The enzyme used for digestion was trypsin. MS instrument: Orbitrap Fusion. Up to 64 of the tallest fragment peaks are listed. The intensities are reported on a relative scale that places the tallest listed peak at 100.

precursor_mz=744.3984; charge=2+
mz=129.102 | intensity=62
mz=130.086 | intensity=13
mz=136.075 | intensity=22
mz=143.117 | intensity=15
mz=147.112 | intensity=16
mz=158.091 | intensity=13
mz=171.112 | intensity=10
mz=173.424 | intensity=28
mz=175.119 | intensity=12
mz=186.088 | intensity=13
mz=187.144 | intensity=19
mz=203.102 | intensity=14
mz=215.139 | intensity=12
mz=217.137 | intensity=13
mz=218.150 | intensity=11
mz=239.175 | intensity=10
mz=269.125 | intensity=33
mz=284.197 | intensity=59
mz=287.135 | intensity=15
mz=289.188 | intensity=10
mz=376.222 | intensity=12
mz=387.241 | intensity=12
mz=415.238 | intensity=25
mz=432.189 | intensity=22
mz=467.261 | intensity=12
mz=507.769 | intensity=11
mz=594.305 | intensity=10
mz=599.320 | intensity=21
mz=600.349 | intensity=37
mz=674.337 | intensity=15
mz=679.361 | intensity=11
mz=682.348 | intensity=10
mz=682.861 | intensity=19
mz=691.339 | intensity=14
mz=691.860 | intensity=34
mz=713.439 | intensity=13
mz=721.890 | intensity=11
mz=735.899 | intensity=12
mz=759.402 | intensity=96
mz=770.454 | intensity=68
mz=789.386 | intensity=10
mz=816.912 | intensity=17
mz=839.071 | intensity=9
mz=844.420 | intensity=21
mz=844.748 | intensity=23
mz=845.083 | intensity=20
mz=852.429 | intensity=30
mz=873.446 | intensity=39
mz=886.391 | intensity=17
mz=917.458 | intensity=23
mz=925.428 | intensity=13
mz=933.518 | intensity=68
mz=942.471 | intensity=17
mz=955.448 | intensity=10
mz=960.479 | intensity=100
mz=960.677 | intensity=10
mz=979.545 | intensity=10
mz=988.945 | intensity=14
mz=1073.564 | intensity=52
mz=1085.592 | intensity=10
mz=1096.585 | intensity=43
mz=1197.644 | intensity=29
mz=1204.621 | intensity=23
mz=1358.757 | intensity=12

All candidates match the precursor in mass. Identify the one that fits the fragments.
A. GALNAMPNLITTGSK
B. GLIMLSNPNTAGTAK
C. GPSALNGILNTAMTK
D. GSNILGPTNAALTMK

The answer is B, GLIMLSNPNTAGTAK. Matched fragment ions of the b and y series: 3 for A, 11 for B, 1 for C and 1 for D.

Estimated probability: 99%
Interpreted peaks: 960.479 is y10 | 759.402 is y8 | 129.102 is y1-H2O | 284.197 is b3 | 1073.564 is y11 | 873.446 is y9 | 269.125 is NTA-H2O internal | 415.238 is b4 | 1204.621 is y12 | 942.471 is y10-H2O | 147.112 is y1 | 143.117 is a2 | 287.135 is NTA internal | 130.086 is y1-NH3 | 376.222 is y4 | 387.241 is a4 | 735.899 is precursor-NH3++ | 218.150 is y2 | 171.112 is b2